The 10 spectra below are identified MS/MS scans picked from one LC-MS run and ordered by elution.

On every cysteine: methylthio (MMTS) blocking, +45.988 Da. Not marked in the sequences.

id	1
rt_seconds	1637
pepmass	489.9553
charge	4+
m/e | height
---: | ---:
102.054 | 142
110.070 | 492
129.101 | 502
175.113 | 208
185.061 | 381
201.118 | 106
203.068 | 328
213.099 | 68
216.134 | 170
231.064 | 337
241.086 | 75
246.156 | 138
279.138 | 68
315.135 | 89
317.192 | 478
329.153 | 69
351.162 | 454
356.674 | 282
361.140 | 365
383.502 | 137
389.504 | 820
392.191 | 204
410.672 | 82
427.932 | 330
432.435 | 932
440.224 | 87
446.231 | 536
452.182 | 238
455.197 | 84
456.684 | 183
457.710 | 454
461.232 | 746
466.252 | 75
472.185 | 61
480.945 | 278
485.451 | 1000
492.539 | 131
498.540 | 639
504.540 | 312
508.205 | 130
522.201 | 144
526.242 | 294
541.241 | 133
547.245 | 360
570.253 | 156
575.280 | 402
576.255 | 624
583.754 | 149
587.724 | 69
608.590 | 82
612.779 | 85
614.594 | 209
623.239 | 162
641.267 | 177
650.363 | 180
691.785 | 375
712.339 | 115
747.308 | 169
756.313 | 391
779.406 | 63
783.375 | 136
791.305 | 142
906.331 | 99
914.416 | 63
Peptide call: DDSKETDDHMAHEEAAR (prob. 0.99)
Modified residues: none | Measured neutral mass: 1955.792 Da | Residues whose order the peaks leave open: A16-R17
Peak annotations:
m/z 246.156: y2
m/z 317.192: y3
m/z 446.231: y4
m/z 575.280: y5
m/z 712.339: y6
m/z 356.674: y6++
m/z 783.375: y7
m/z 392.191: y7++
m/z 914.416: y8
m/z 457.710: y8++
m/z 526.242: y9++
m/z 351.162: y9+++
m/z 583.754: y10++
m/z 389.504: y10+++
m/z 641.267: y11++
m/z 691.785: y12++
m/z 756.313: y13++
m/z 504.540: y13+++
m/z 547.245: y14+++
m/z 576.255: y15+++
m/z 614.594: y16+++
m/z 231.064: b2
m/z 791.305: b7
m/z 906.331: b8
m/z 522.201: b9++
m/z 587.724: b10++
m/z 623.239: b11++
m/z 279.138: y5-H2O++
m/z 747.308: y13-H2O++
m/z 203.068: a2
m/z 485.451: precursor-H2O++++
m/z 216.134: internal SK
m/z 102.054: immonium E
m/z 110.070: immonium H

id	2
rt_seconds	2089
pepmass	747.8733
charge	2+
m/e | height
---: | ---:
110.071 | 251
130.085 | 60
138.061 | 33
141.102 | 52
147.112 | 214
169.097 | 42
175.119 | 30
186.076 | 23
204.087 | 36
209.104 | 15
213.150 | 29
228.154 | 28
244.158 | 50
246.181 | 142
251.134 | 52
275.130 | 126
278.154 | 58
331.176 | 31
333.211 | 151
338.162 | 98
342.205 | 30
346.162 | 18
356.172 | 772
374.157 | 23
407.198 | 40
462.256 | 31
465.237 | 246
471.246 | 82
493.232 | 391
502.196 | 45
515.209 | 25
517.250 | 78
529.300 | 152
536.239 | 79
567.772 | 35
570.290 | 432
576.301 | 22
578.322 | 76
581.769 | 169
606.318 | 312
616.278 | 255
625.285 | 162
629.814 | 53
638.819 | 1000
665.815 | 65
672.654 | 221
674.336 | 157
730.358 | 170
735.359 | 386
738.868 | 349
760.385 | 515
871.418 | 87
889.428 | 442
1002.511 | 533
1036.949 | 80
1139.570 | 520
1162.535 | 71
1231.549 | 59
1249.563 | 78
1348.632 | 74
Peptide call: FAHHIEPSNESVK (prob. 0.99)
Modified residues: none | Measured neutral mass: 1493.732 Da | Residues whose order the peaks leave open: P7-S8
Peak annotations:
m/z 147.112: y1
m/z 246.181: y2
m/z 333.211: y3
m/z 462.256: y4
m/z 576.301: y5
m/z 760.385: y7
m/z 889.428: y8
m/z 1002.511: y9
m/z 1139.570: y10
m/z 570.290: y10++
m/z 638.819: y11++
m/z 674.336: y12++
m/z 356.172: b3
m/z 493.232: b4
m/z 606.318: b5
m/z 735.359: b6
m/z 517.250: b9++
m/z 1162.535: b10
m/z 581.769: b10++
m/z 1249.563: b11
m/z 625.285: b11++
m/z 1348.632: b12
m/z 130.085: y1-NH3
m/z 871.418: y8-H2O
m/z 629.814: y11-H2O++
m/z 338.162: b3-H2O
m/z 1231.549: b11-H2O
m/z 616.278: b11-H2O++
m/z 665.815: b12-H2O++
m/z 465.237: a4
m/z 578.322: a5
m/z 738.868: precursor-H2O++
m/z 209.104: internal AH
m/z 346.162: internal AHH
m/z 515.209: internal PSNES
m/z 110.071: immonium H

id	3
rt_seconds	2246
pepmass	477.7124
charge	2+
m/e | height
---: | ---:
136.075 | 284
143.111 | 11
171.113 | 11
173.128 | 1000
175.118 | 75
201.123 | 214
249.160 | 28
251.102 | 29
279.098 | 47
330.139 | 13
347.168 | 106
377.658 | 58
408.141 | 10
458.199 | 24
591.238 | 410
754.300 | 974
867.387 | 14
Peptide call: SLYDEGDR (prob. 0.99)
Modified residues: none | Measured neutral mass: 953.410 Da | Residues whose order the peaks leave open: D4-E5, G6-D7
Peak annotations:
m/z 175.118: y1
m/z 347.168: y3
m/z 591.238: y5
m/z 754.300: y6
m/z 377.658: y6++
m/z 867.387: y7
m/z 201.123: b2
m/z 330.139: y3-NH3
m/z 458.199: y4-H2O
m/z 173.128: a2
m/z 251.102: internal YD-CO
m/z 279.098: internal YD
m/z 408.141: internal YDE
m/z 136.075: immonium Y

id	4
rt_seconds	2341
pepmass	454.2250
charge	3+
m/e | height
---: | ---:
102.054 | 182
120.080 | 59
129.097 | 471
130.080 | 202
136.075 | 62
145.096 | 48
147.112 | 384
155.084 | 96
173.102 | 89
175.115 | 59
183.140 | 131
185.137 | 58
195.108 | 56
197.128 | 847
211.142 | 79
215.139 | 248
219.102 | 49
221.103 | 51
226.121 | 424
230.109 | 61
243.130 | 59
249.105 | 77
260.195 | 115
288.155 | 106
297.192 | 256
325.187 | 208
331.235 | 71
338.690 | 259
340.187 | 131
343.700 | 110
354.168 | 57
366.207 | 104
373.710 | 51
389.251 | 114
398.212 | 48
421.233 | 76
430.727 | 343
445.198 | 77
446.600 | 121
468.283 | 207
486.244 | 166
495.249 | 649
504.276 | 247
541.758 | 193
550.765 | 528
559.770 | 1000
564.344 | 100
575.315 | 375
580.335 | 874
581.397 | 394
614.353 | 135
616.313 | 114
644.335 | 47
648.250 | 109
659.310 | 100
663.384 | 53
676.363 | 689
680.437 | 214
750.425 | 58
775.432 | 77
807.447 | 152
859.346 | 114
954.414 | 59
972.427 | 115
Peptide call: ELEEERDEALK (prob. 0.99)
Modified residues: none | Measured neutral mass: 1359.653 Da | Residues whose order the peaks leave open: D7-E8
Peak annotations:
m/z 147.112: y1
m/z 260.195: y2
m/z 331.235: y3
m/z 288.155: y5++
m/z 366.207: y6++
m/z 430.727: y7++
m/z 495.249: y8++
m/z 559.770: y9++
m/z 616.313: y10++
m/z 486.244: y8-H2O++
m/z 550.765: y9-H2O++
m/z 354.168: b3-H2O
m/z 102.054: a1
m/z 215.139: a2

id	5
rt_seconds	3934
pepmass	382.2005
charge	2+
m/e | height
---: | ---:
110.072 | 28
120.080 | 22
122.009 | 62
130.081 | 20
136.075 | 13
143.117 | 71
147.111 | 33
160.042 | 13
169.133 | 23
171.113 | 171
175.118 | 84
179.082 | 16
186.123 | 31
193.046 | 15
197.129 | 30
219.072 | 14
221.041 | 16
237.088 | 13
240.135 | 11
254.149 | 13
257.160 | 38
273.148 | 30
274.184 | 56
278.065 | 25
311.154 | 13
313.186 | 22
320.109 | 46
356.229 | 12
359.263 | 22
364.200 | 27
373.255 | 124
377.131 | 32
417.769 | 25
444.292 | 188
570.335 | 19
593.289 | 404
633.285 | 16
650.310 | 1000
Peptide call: LGCAVVR (prob. 0.99)
Modified residues: only the fixed ones | Measured neutral mass: 762.386 Da | Residues whose order the peaks leave open: none
Peak annotations:
m/z 175.118: y1
m/z 274.184: y2
m/z 373.255: y3
m/z 444.292: y4
m/z 593.289: y5
m/z 650.310: y6
m/z 171.113: b2
m/z 320.109: b3
m/z 257.160: y2-NH3
m/z 356.229: y3-NH3
m/z 633.285: y6-NH3
m/z 143.117: a2
m/z 193.046: internal CA-CO
m/z 221.041: internal CA
m/z 377.131: internal GCAV

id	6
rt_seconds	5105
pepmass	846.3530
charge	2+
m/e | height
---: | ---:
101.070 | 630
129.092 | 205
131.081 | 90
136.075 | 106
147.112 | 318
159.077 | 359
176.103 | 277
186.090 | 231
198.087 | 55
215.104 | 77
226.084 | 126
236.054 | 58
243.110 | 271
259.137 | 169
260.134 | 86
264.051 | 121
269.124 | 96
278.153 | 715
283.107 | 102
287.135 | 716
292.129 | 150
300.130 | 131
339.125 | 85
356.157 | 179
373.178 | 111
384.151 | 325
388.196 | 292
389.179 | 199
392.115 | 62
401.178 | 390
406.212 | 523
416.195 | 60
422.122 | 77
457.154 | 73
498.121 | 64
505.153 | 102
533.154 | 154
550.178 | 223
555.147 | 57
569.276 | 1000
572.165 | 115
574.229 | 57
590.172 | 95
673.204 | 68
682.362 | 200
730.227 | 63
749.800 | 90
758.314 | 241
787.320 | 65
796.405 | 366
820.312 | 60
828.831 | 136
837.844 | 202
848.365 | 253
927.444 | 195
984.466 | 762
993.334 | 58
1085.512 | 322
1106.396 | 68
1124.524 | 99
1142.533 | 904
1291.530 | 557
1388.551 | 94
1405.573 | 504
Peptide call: TGQNCGTGMNIYQMK (prob. 0.99)
Modified residues: only the fixed ones | Measured neutral mass: 1690.691 Da | Residues whose order the peaks leave open: T1-G2
Peak annotations:
m/z 147.112: y1
m/z 278.153: y2
m/z 406.212: y3
m/z 569.276: y4
m/z 682.362: y5
m/z 796.405: y6
m/z 927.444: y7
m/z 984.466: y8
m/z 1085.512: y9
m/z 1142.533: y10
m/z 1291.530: y11
m/z 1405.573: y12
m/z 159.077: b2
m/z 287.135: b3
m/z 401.178: b4
m/z 550.178: b5
m/z 1124.524: y10-H2O
m/z 1388.551: y12-NH3
m/z 758.314: y13-H2O++
m/z 787.320: y14-NH3++
m/z 269.124: b3-H2O
m/z 384.151: b4-NH3
m/z 533.154: b5-NH3
m/z 590.172: b6-NH3
m/z 131.081: a2
m/z 837.844: precursor-NH3++
m/z 243.110: internal QN
m/z 292.129: internal YQ
m/z 300.130: internal GQN
m/z 416.195: internal GMNI
m/z 101.070: immonium Q
m/z 136.075: immonium Y

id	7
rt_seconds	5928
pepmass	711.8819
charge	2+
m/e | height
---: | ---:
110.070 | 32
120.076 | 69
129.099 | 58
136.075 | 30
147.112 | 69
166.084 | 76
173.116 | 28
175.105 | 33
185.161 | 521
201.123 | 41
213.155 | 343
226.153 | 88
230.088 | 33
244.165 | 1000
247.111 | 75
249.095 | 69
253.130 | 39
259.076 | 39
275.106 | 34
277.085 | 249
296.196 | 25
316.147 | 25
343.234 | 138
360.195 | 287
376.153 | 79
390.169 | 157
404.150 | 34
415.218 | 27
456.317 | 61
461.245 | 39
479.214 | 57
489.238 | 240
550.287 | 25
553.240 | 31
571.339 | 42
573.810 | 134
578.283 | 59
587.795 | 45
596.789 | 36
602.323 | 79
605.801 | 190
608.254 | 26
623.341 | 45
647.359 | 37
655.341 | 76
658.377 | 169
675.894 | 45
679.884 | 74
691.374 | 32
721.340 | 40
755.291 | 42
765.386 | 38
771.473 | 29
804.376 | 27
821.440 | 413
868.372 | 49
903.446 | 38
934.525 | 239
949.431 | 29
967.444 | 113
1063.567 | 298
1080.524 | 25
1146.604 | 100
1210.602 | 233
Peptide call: IVM(ox)ELYSDIVPK (prob. 0.99)
Modified residues: oxidation on M3 | Measured neutral mass: 1421.749 Da | Residues whose order the peaks leave open: none
Peak annotations:
m/z 147.112: y1
m/z 244.165: y2
m/z 343.234: y3
m/z 456.317: y4
m/z 571.339: y5
m/z 658.377: y6
m/z 821.440: y7
m/z 934.525: y8
m/z 1063.567: y9
m/z 1210.602: y10
m/z 605.801: y10++
m/z 655.341: y11++
m/z 360.195: b3
m/z 489.238: b4
m/z 602.323: b5
m/z 765.386: b6
m/z 967.444: b8
m/z 1080.524: b9
m/z 226.153: y2-H2O
m/z 1146.604: y10-CH4SO
m/z 573.810: y10-CH4SO++
m/z 623.341: y11-CH4SO++
m/z 296.196: b3-CH4SO
m/z 903.446: b8-CH4SO
m/z 949.431: b8-H2O
m/z 461.245: a4
m/z 679.884: precursor-CH4SO++
m/z 247.111: internal VM(ox)
m/z 259.076: internal M(ox)E-H2O
m/z 277.085: internal M(ox)E
m/z 316.147: internal SDI
m/z 376.153: internal VM(ox)E
m/z 390.169: internal M(ox)EL
m/z 415.218: internal SDIV
m/z 479.214: internal LYSD
m/z 136.075: immonium Y

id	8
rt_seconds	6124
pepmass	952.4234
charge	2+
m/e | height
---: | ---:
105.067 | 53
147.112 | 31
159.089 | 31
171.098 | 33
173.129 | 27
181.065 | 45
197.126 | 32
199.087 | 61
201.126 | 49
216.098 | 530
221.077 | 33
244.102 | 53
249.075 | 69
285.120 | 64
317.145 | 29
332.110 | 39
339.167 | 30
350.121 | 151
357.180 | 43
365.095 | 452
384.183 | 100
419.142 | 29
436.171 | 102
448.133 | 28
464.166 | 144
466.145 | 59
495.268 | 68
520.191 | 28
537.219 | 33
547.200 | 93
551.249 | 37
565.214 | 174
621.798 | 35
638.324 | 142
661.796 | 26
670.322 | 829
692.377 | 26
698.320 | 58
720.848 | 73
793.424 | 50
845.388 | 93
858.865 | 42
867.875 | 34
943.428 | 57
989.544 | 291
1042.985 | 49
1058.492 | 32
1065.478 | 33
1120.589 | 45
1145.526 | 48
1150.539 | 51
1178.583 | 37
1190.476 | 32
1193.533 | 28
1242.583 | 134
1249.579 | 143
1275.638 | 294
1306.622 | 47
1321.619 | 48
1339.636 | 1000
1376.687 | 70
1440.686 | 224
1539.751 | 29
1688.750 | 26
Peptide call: SQCVTPPSNVFFM(ox)EQK (prob. 0.99)
Modified residues: oxidation on M13 | Measured neutral mass: 1902.832 Da | Residues whose order the peaks leave open: S1-Q2, N9-V10, M13-Q15
Peak annotations:
m/z 147.112: y1
m/z 551.249: y4
m/z 698.320: y5
m/z 845.388: y6
m/z 1058.492: y8
m/z 1145.526: y9
m/z 1242.583: y10
m/z 621.798: y10++
m/z 1339.636: y11
m/z 670.322: y11++
m/z 1440.686: y12
m/z 720.848: y12++
m/z 1539.751: y13
m/z 1688.750: y14
m/z 216.098: b2
m/z 365.095: b3
m/z 464.166: b4
m/z 565.214: b5
m/z 1178.583: y10-CH4SO
m/z 1275.638: y11-CH4SO
m/z 1321.619: y11-H2O
m/z 638.324: y11-CH4SO++
m/z 1376.687: y12-CH4SO
m/z 547.200: b5-H2O
m/z 436.171: a4
m/z 537.219: a5
m/z 943.428: precursor-H2O++
m/z 173.129: internal VT-CO
m/z 201.126: internal VT
m/z 221.077: internal CV-CO
m/z 249.075: internal CV
m/z 332.110: internal CVT-H2O
m/z 350.121: internal CVT

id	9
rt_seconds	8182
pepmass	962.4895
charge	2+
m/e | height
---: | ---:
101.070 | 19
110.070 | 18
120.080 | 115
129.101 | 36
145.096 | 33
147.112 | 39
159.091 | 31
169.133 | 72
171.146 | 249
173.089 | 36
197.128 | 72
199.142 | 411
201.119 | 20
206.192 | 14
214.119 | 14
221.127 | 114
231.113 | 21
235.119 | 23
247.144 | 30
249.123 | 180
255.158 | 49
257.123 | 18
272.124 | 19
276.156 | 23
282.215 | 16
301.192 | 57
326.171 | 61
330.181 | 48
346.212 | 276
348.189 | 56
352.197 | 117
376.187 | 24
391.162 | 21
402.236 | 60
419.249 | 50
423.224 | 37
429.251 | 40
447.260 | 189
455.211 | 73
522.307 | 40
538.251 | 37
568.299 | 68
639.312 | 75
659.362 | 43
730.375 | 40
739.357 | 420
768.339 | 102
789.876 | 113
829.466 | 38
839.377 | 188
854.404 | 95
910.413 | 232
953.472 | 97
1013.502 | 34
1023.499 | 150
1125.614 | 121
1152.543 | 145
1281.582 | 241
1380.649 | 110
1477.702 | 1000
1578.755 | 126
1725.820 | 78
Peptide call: VVFTPVEELAAETDFEK (prob. 0.90)
Modified residues: none | Measured neutral mass: 1922.964 Da | Residues whose order the peaks leave open: E12-T13
Peak annotations:
m/z 147.112: y1
m/z 276.156: y2
m/z 423.224: y3
m/z 538.251: y4
m/z 768.339: y6
m/z 839.377: y7
m/z 910.413: y8
m/z 1023.499: y9
m/z 1152.543: y10
m/z 1281.582: y11
m/z 1380.649: y12
m/z 1477.702: y13
m/z 739.357: y13++
m/z 1578.755: y14
m/z 789.876: y14++
m/z 1725.820: y15
m/z 199.142: b2
m/z 346.212: b3
m/z 447.260: b4
m/z 129.101: y1-H2O
m/z 854.404: y15-H2O++
m/z 429.251: b4-H2O
m/z 953.472: precursor-H2O++
m/z 169.133: internal PV-CO
m/z 197.128: internal PV
m/z 221.127: internal FT-CO
m/z 231.113: internal FT-H2O
m/z 247.144: internal VF
m/z 249.123: internal FT
m/z 272.124: internal AAE
m/z 326.171: internal PVE
m/z 330.181: internal VFT-H2O
m/z 348.189: internal VFT
m/z 455.211: internal PVEE
m/z 568.299: internal PVEEL
m/z 120.080: immonium F

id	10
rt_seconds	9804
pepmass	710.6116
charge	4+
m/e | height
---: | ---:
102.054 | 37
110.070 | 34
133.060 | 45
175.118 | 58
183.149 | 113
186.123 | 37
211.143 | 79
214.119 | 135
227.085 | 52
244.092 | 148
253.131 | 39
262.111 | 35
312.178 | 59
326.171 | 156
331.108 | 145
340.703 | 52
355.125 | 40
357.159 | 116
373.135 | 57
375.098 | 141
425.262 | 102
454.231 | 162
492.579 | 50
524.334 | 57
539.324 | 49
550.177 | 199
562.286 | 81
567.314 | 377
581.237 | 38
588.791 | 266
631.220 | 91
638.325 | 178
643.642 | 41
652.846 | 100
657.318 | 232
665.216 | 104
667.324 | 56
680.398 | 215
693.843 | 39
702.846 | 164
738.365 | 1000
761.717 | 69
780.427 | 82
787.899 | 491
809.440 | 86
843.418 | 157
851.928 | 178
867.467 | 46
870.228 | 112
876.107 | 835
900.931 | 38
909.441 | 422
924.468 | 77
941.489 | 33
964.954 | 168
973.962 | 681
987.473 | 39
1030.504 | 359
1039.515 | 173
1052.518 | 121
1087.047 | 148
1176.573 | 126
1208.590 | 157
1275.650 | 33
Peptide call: GGVPLDQLIEDQVAEVHGDVDEVLHR (prob. 0.99)
Modified residues: none | Measured neutral mass: 2838.417 Da | Residues whose order the peaks leave open: G1-V3, P4-L5, D6-Q7, G18-D19, V20-E22
Peak annotations:
m/z 175.118: y1
m/z 312.178: y2
m/z 425.262: y3
m/z 524.334: y4
m/z 867.467: y7
m/z 1039.515: y9
m/z 1176.573: y10
m/z 588.791: y10++
m/z 1275.650: y11
m/z 638.325: y11++
m/z 702.846: y12++
m/z 738.365: y13++
m/z 492.579: y13+++
m/z 787.899: y14++
m/z 851.928: y15++
m/z 909.441: y16++
m/z 973.962: y17++
m/z 1030.504: y18++
m/z 1087.047: y19++
m/z 1208.590: y21++
m/z 876.107: y23+++
m/z 214.119: b3
m/z 780.427: b8
m/z 693.843: y12-H2O++
m/z 843.418: y15-NH3++
m/z 900.931: y16-NH3++
m/z 964.954: y17-H2O++
m/z 186.123: a3
m/z 183.149: internal PL-CO
m/z 211.143: internal PL
m/z 244.092: internal DQ
m/z 326.171: internal PLD
m/z 355.125: internal EDQ-H2O
m/z 373.135: internal EDQ
m/z 454.231: internal PLDQ
m/z 567.314: internal PLDQL
m/z 680.398: internal PLDQLI
m/z 102.054: immonium E
m/z 110.070: immonium H

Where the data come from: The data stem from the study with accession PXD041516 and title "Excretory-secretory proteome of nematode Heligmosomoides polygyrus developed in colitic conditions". Species sampled: Heligmosomoides polygyrus bakeri. The study compares the excretory-secretory proteins of Heligmosomoides polygyrus bakeri fourth-stage larvae, males and females, that developed in mice with dextran sulphate sodium-induced colitis or in untreated control mice. Larvae were collected six days after infection, cultured by sex, and their secreted proteins identified by LC-MS/MS. Experimental condition: material: excretory-secretory products; time: L4 stage (6 days post infection). The proteins were cleaved with trypsin. Instrument | LTQ Orbitrap Elite.